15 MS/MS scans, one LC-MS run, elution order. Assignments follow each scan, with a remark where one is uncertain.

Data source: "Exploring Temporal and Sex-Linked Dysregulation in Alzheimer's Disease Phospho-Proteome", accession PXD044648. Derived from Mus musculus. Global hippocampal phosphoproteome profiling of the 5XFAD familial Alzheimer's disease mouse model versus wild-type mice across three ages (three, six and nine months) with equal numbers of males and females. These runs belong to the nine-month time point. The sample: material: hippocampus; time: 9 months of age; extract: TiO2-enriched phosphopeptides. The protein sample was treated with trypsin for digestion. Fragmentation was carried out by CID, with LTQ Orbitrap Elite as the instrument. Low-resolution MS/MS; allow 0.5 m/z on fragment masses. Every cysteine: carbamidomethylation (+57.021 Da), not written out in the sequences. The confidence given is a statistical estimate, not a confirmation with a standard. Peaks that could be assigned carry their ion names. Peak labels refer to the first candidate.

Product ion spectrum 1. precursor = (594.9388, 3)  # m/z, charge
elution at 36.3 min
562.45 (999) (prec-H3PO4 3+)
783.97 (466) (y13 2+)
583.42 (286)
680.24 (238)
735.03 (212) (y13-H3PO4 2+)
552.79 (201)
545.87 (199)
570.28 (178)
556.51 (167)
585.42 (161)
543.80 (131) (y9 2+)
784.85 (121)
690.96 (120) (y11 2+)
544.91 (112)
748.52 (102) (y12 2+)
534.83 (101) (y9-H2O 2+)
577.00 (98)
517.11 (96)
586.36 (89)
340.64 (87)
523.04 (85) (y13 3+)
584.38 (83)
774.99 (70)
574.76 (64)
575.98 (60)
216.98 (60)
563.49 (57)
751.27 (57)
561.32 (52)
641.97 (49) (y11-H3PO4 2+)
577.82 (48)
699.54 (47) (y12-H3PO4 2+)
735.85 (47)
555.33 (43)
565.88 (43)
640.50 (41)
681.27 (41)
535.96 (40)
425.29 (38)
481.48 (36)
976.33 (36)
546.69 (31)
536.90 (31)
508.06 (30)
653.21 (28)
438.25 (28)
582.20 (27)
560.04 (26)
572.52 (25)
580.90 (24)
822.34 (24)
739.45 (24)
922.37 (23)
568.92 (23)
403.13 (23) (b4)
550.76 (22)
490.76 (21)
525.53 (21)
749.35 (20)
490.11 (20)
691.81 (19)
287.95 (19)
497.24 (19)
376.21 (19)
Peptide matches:
1. SEADT(+79.97)LPRSGEQERK | 0.60
2. SEADTLPRS(+79.97)GEQERK | 0.35
The peaks do not settle the modification site.

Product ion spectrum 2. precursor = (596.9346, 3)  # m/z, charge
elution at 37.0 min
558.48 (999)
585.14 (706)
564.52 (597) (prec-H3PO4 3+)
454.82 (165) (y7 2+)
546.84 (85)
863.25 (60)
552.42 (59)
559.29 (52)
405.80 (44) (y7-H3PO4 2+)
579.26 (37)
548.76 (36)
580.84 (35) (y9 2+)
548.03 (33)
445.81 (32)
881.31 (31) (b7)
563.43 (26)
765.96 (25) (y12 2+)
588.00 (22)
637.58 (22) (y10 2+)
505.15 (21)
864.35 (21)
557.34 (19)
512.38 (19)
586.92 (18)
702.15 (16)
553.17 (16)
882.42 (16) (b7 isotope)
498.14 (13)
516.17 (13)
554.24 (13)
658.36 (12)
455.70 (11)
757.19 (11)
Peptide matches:
1. EEQELHDIHSTRS(+79.97)K | 0.55
2. EEQELHDIHS(+79.97)TRSK | 0.25
3. EEQELHDIHST(+79.97)RSK | 0.20
The peaks do not settle the modification site.

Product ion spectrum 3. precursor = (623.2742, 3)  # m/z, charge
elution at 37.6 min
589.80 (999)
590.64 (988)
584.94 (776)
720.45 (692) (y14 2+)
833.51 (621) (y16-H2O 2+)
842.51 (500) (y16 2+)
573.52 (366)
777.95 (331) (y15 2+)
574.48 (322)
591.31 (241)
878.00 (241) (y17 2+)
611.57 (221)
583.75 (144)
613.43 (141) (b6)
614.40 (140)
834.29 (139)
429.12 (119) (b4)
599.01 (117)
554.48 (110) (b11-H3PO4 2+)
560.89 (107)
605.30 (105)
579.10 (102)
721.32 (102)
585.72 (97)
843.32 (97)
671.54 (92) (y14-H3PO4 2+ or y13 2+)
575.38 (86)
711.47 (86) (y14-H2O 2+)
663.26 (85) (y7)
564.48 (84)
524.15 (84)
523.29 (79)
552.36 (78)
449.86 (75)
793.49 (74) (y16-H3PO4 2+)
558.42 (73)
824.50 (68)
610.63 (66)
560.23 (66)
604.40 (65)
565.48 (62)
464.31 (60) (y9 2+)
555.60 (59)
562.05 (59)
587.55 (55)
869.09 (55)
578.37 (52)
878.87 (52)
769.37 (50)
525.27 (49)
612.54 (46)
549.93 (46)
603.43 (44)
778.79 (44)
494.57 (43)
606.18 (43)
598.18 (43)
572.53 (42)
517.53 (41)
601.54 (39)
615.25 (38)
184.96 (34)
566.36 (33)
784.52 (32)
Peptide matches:
1. IAEDPSRDGPS(+79.97)PTSGSSK | 0.95
Theoretical neutral mass: 1866.7997 Da; Mass error: +0.6 ppm; Residues the ladder does not order: P5-S6, R7-G9, P10-S11, P12-K18

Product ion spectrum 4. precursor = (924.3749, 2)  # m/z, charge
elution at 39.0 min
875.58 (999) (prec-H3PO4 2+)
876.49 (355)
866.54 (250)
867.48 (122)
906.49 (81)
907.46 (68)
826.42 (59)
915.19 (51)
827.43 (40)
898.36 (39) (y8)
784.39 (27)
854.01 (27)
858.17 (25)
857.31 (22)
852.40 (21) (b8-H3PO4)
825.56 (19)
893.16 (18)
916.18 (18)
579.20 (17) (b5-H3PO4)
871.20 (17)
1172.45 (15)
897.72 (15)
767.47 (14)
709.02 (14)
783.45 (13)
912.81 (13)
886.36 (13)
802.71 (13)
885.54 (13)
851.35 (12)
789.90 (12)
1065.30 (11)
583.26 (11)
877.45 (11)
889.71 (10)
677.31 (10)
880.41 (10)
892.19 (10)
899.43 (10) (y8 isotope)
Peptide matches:
1. RTHS(+79.97)DASDDEAFTTSK | 0.60
2. RT(+79.97)HSDASDDEAFTTSK | 0.20
3. RTHSDAS(+79.97)DDEAFTTSK | 0.10
The peaks do not settle the modification site.

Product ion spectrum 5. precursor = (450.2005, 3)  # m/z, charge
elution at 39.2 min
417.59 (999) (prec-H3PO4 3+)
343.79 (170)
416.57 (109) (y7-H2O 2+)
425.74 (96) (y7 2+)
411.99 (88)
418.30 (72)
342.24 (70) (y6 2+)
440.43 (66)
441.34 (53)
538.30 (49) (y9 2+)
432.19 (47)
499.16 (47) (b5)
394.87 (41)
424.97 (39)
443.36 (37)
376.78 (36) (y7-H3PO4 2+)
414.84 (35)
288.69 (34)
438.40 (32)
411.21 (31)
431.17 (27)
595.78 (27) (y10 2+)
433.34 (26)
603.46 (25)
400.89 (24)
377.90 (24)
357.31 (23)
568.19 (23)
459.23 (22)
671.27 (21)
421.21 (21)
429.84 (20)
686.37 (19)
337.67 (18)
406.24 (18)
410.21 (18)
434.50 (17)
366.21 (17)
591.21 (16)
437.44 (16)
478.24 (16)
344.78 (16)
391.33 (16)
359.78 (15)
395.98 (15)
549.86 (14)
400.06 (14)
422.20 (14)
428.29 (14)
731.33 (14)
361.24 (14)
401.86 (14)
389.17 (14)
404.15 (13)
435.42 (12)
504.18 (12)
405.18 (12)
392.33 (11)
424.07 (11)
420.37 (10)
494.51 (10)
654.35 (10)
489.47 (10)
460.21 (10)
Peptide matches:
1. ASDPQS(+79.97)PPQVSR | 0.90
Theoretical neutral mass: 1347.5820 Da; Mass error: -1.7 ppm; Residues the ladder does not order: A1-S2, P4-Q5, P7-R12

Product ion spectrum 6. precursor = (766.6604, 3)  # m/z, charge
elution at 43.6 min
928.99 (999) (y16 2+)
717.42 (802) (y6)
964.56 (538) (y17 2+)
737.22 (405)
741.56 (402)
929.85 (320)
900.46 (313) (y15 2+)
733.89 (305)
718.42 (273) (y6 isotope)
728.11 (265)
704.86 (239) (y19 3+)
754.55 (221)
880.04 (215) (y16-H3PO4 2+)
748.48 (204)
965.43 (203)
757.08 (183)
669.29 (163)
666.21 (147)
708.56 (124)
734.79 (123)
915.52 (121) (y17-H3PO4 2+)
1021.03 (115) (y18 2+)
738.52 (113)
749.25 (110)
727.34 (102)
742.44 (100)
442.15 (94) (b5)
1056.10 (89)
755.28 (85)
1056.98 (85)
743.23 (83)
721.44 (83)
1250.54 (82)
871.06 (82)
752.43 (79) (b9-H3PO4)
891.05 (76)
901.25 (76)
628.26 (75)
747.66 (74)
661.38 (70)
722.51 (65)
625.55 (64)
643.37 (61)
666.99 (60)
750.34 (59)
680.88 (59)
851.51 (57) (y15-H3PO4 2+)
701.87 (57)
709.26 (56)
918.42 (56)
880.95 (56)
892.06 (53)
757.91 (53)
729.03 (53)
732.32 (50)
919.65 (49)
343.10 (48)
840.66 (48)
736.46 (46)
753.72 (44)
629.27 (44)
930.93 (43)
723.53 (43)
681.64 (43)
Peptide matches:
1. VSALAGPS(+79.97)SDDENEEESKPEK | 0.50
2. VSALAGPSS(+79.97)DDENEEESKPEK | 0.30
3. VSALAGPSSDDENEEES(+79.97)KPEK | 0.05
The peaks do not settle the modification site.

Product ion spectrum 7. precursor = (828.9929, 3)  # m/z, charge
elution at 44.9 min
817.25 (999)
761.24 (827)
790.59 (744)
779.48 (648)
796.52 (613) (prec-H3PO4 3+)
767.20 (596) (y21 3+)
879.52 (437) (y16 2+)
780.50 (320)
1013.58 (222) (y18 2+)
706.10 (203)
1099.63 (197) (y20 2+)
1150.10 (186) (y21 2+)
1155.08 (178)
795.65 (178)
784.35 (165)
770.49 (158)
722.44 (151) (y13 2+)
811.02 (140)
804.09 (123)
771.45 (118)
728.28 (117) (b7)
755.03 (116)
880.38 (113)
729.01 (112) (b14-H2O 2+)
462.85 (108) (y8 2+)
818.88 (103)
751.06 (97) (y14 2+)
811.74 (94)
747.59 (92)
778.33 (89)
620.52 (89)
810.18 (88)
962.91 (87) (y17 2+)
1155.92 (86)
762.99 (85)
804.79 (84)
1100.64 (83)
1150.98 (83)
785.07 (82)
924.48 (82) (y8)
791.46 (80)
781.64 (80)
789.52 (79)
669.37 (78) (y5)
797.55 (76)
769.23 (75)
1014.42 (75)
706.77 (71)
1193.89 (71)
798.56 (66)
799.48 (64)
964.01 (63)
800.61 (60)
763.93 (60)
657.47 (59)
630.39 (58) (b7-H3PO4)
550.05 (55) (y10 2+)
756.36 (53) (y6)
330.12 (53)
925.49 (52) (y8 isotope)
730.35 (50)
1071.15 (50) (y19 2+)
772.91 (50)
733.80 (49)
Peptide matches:
1. VSTGDTS(+79.97)PCGTEDSSPASPMHER | 0.95
Theoretical neutral mass: 2483.9570 Da; Mass error: -0.1 ppm; Residues the ladder does not order: V1-S2, P8-C9, T11-D13, P16-A17, P19-R23

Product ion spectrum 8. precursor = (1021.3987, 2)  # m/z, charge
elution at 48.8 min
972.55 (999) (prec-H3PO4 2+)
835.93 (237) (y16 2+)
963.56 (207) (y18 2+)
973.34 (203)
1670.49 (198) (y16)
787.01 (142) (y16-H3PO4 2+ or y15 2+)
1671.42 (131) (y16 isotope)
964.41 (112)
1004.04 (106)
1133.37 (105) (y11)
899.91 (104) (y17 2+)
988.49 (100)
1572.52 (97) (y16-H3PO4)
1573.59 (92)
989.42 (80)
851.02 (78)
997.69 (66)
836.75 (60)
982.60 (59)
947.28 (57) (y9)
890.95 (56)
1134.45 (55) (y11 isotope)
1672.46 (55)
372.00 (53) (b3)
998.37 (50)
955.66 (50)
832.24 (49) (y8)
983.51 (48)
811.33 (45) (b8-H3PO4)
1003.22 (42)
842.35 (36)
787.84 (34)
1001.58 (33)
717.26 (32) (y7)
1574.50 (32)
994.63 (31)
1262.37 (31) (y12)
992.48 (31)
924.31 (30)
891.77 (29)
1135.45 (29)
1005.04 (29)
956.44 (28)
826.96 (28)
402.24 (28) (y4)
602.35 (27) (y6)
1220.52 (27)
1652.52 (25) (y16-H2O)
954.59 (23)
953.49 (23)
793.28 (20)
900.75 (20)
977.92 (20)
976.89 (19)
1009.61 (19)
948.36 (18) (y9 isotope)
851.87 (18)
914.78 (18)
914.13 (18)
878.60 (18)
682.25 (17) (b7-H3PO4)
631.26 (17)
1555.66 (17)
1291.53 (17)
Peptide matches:
1. DQQPS(+79.97)GSEGEDDDAEAALK | 0.60
2. DQQPSGS(+79.97)EGEDDDAEAALK | 0.35
The peaks do not settle the modification site.

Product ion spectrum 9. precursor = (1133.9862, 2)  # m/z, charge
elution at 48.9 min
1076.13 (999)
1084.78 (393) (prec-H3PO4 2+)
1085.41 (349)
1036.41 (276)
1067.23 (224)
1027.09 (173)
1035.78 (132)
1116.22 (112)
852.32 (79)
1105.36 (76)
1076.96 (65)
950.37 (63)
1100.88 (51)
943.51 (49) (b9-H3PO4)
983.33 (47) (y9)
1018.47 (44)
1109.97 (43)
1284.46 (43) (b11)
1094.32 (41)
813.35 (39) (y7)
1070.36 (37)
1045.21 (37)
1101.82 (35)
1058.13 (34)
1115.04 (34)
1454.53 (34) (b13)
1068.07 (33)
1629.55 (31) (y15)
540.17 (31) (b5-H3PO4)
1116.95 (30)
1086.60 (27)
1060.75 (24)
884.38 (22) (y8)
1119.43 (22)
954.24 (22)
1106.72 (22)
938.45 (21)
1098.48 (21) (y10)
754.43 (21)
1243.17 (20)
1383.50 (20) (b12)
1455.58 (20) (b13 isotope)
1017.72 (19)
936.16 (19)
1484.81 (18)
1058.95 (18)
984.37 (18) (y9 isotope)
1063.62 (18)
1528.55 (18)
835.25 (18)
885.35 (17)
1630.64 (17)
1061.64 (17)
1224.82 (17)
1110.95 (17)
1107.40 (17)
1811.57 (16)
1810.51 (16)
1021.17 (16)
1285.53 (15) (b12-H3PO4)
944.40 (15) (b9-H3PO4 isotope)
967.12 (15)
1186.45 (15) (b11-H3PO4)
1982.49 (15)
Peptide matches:
1. RQS(+79.97)SVTSQSQDVASLSS(+79.97)PSR | 0.30
2. RQSS(+79.97)VTSQSQDVASLSS(+79.97)PSR | 0.30
3. RQS(+79.97)SVTSQSQDVASLS(+79.97)SPSR | 0.05
4. RQSS(+79.97)VTSQSQDVASLS(+79.97)SPSR | 0.05
5. something unlisted | 0.30
The peaks do not settle the modification site.

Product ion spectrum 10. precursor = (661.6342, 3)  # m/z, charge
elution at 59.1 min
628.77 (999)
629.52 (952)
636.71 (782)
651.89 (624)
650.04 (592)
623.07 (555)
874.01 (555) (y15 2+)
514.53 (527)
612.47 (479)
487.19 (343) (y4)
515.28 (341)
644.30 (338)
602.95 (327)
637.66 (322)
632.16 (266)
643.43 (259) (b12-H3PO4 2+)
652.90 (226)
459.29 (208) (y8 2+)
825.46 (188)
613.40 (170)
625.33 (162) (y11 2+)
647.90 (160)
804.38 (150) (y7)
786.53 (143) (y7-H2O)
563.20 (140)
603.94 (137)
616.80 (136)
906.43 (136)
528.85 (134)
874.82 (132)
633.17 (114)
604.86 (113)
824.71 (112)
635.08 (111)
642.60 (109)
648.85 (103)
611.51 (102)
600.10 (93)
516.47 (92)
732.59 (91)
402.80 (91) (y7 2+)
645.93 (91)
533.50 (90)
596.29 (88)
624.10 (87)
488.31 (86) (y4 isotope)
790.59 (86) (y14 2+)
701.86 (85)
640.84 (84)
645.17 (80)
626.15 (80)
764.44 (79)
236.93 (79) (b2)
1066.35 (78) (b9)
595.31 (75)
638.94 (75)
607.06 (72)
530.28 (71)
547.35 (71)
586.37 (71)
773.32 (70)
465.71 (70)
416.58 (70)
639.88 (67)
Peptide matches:
1. VHS(+79.97)DSETDDIGFIPSKR | 0.75
2. VHSDS(+79.97)ETDDIGFIPSKR | 0.20
The peaks do not settle the modification site.

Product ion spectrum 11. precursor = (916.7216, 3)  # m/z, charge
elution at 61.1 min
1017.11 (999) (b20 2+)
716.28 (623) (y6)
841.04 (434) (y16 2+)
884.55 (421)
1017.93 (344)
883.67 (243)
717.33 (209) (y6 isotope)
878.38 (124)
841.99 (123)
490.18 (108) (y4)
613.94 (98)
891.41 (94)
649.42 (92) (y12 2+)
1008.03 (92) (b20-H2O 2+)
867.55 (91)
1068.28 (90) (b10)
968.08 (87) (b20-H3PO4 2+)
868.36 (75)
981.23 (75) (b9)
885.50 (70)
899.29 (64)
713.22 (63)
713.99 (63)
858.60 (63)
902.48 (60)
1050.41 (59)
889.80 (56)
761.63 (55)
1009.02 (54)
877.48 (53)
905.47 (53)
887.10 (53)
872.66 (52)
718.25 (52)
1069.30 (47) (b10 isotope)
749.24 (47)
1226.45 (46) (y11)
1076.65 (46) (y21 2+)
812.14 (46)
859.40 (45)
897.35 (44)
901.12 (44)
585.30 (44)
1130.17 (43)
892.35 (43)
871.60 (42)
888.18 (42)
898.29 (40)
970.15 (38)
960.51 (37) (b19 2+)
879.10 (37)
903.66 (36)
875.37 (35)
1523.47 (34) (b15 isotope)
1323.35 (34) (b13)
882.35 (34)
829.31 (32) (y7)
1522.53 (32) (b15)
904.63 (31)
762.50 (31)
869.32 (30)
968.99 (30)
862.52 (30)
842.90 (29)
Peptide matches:
1. DGEQS(+79.97)PSEASPSAQAGPENIPEPMSR | 0.90
Theoretical neutral mass: 2747.1382 Da; Mass error: +1.7 ppm; Residues the ladder does not order: D1-S5, P6-A9, P11-A13, G16-N19, P21-E22, P23-R26

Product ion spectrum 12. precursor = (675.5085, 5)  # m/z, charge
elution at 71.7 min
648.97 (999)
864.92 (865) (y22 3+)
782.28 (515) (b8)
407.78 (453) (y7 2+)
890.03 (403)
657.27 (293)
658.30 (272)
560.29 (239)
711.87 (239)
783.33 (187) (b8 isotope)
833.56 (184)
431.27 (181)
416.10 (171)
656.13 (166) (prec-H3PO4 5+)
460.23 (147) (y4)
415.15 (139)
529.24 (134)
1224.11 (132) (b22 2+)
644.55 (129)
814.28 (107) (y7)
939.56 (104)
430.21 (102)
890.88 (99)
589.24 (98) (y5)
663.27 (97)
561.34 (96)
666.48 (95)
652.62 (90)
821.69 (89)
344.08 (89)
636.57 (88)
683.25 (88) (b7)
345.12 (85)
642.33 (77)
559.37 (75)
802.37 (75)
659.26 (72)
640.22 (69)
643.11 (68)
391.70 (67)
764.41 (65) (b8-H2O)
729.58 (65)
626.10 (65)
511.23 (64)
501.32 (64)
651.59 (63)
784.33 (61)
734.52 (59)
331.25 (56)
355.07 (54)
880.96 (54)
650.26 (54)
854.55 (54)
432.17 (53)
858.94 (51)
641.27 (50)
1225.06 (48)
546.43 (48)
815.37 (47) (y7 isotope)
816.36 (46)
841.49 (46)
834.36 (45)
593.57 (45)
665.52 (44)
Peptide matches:
1. SPPDQSAVPNT(+79.97)PPST(+79.97)PVKLEEDLPQEPTSR | 0.35
2. SPPDQSAVPNT(+79.97)PPS(+79.97)TPVKLEEDLPQEPTSR | 0.20
3. SPPDQSAVPNTPPS(+79.97)T(+79.97)PVKLEEDLPQEPTSR | 0.05
4. something unlisted | 0.40
The peaks do not settle the modification site.

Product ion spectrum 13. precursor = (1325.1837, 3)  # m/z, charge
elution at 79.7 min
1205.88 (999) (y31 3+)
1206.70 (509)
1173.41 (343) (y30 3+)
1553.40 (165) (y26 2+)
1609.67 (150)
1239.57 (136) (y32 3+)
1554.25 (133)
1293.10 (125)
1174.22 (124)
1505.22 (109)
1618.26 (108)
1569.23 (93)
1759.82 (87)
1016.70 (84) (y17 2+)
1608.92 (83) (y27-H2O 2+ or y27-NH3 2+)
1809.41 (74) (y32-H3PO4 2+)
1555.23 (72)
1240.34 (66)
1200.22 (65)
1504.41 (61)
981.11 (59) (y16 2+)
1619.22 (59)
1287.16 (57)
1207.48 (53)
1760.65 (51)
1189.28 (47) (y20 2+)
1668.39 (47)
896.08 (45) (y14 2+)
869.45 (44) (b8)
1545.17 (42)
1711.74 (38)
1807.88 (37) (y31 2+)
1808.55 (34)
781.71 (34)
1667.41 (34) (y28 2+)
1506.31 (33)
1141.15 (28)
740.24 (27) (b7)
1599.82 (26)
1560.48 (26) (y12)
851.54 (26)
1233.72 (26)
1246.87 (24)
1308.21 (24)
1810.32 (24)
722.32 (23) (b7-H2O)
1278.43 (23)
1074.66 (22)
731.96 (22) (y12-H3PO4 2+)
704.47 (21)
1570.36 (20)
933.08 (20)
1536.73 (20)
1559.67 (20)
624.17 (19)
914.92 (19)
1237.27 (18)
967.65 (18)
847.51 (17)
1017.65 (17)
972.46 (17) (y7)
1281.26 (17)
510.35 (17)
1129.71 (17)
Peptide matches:
1. EETPPSVEPEEEEDTEDAGLDDWEAMAS(+79.97)DEEREK | 0.90
Theoretical neutral mass: 3972.5416 Da; Mass error: -3.1 ppm; Residues the ladder does not order: P5-S6, P9-D14, T15-D17, G19-L20, W23-A27, S28-K34

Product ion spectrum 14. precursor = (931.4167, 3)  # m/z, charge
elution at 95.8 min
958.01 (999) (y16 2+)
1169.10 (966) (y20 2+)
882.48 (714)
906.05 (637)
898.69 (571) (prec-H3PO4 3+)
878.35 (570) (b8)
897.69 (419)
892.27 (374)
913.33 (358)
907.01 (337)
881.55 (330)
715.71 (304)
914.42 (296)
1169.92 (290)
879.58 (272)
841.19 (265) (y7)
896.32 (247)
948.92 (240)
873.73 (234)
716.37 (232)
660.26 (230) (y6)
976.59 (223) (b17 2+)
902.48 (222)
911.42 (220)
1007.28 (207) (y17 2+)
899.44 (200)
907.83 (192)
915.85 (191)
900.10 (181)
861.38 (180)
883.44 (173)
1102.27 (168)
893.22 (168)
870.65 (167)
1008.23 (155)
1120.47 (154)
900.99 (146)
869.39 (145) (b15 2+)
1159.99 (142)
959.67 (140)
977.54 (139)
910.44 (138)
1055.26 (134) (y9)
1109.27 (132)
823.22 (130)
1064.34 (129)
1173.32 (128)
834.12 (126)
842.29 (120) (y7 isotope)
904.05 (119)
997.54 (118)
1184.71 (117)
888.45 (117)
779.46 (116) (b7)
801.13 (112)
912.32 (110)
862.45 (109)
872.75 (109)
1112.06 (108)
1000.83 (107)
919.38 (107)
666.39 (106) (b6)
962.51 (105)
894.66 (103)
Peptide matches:
1. ENVIPLLVTS(+79.97)NSDQFLTT(+79.97)PDGDEK | 0.45
2. ENVIPLLVTSNS(+79.97)DQFLTT(+79.97)PDGDEK | 0.30
3. ENVIPLLVT(+79.97)SNSDQFLTT(+79.97)PDGDEK | 0.10
4. something unlisted | 0.15
The peaks do not settle the modification site.

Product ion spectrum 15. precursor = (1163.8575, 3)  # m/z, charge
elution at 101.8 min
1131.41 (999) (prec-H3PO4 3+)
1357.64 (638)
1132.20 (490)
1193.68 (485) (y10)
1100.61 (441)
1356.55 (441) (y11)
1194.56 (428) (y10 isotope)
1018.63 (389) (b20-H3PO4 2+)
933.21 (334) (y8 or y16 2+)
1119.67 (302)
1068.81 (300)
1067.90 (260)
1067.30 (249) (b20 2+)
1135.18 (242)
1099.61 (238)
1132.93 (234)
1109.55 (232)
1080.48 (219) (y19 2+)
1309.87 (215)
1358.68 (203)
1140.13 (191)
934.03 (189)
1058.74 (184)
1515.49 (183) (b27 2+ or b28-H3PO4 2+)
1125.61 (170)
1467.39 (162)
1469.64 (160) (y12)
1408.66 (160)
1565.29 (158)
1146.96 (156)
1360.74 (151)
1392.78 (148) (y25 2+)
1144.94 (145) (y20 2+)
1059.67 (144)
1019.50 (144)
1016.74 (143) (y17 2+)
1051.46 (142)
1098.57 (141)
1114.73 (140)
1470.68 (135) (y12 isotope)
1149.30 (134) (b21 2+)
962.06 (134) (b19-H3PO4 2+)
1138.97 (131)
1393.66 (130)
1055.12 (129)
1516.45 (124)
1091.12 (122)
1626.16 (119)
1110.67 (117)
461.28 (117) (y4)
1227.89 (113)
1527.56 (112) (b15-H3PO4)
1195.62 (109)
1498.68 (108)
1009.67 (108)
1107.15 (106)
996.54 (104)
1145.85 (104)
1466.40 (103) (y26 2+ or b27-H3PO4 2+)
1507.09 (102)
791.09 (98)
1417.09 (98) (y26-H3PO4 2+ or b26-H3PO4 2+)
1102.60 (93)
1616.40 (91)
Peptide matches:
1. LQSTEFS(+79.97)PSGSEAGS(+79.97)PGLQIYPYEMLVVTNK | 0.55
2. LQSTEFSPS(+79.97)GSEAGS(+79.97)PGLQIYPYEMLVVTNK | 0.10
3. LQS(+79.97)TEFSPSGSEAGS(+79.97)PGLQIYPYEMLVVTNK | 0.10
4. something unlisted | 0.25
The peaks do not settle the modification site.